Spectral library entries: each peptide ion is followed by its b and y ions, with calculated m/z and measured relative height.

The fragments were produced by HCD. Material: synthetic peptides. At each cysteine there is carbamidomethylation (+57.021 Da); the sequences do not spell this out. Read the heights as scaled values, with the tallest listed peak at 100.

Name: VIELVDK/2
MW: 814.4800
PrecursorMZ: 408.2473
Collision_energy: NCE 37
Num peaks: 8
147.113 40 y1
213.160 19 b2
262.140 100 y2
342.202 5 b3
361.208 43 y3
474.292 23 y4
603.335 24 y5
716.419 9 y6

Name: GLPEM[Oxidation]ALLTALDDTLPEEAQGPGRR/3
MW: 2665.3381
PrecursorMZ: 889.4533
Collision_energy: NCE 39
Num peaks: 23
171.113 17 b2
175.119 64 y1
268.166 36 b3
371.209 9 y7^2+
397.208 8 b4
435.731 11 y8^2+
485.294 5 y4
542.316 8 y5
548.778 45 y10^2+
605.320 14 y11^2+
655.844 100 y12^2+
713.358 73 y13^2+
741.411 15 y7
770.871 8 y14^2+
827.413 20 y15^2+
862.932 25 y16^2+
870.454 11 y8
913.456 43 y17^2+
969.998 51 y18^2+
1026.540 22 y19^2+
1062.058 22 y20^2+
1096.549 21 y10
1310.681 8 y12

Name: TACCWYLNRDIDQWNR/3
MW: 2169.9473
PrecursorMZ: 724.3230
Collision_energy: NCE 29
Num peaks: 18
173.092 25 b2
175.119 12 y1
289.162 3 y2
333.123 9 b3
475.241 4 y3
493.153 3 b4
551.773 6 y8^2+
603.300 40 y4
608.794 22 y9^2+
665.337 33 y10^2+
718.327 22 y5
746.868 64 y11^2+
831.411 16 y6
839.908 84 y12^2+
919.923 94 y13^2+
946.438 8 y7
999.939 100 y14^2+
1035.457 16 y15^2+

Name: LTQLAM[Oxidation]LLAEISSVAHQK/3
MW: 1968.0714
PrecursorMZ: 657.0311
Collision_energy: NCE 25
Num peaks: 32
147.113 1 y1
215.139 31 b2
275.171 6 y2
343.198 19 b3
378.704 4 y7^2+
412.230 5 y3
435.246 3 y8^2+
456.282 9 b4
483.267 9 y4
499.767 3 y9^2+
527.319 4 b5
535.285 8 y10^2+
582.336 4 y5
591.828 7 y11^2+
648.370 15 y12^2+
669.368 11 y6
674.354 4 b6
721.887 23 y13^2+
756.400 23 y7
757.406 92 y14^2+
787.438 5 b7
813.948 82 y15^2+
869.484 35 y8
877.977 100 y16^2+
900.522 3 b8
928.501 28 y17^2+
971.559 3 b9
998.527 9 y9
1069.564 14 y10
1100.602 5 b10
1182.648 4 y11
1295.732 1 y12

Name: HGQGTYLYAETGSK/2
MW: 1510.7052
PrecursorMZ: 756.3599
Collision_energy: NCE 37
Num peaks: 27
147.113 25 y1
195.088 100 b2
234.145 31 y2
291.166 40 y3
323.146 14 b3
379.185 6 b7^2+
380.168 8 b4
392.214 64 y4
460.717 4 b8^2+
481.215 8 b5
496.235 2 b9^2+
521.257 23 y5
592.294 34 y6
644.279 23 b6
755.357 27 y7
757.363 35 b7
868.441 10 y8
920.426 15 b8
991.463 9 b9
1031.504 5 y9
1120.506 5 b10
1132.552 2 y10
1189.573 7 y11
1221.553 1 b11
1278.575 1 b12
1317.632 2 y12
1374.654 7 y13

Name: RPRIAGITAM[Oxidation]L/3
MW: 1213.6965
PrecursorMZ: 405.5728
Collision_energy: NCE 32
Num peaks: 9
132.102 17 y1
279.137 3 y2
326.206 5 b6^2+
382.748 10 b7^2+
433.272 60 b8^2+
468.791 100 b9^2+
542.308 13 b10^2+
764.489 1 b7
936.574 2 b9

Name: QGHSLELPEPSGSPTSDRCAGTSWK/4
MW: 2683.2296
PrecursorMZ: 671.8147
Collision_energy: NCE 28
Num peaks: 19
147.113 5 y1
383.198 7 b7^2+
431.725 10 b8^2+
496.246 4 b9^2+
565.258 61 y16^3+
578.293 3 y5
640.623 15 y18^3+
652.305 14 b6
683.314 15 y12^2+
755.341 27 y14^2+
765.389 47 b7
798.857 18 y15^2+
833.724 4 y23^3+
847.384 100 y16^2+
860.395 5 b17^2+
911.905 5 y17^2+
960.431 11 y18^2+
965.462 4 y8
991.484 14 b9

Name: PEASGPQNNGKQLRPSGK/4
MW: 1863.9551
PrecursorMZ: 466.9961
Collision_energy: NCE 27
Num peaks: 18
147.113 22 y1
227.103 56 b2
298.140 18 b3
385.172 7 b4
388.219 14 y4
400.227 10 y11^3+
442.193 68 b5
475.264 34 y13^3+
485.793 36 y9^2+
494.271 60 y14^3+
523.281 52 y15^3+
542.815 30 y10^2+
546.961 100 y16^3+
573.624 16 b17^3+
589.975 22 y17^3+
599.836 96 y11^2+
712.392 17 y13^2+
784.419 25 y15^2+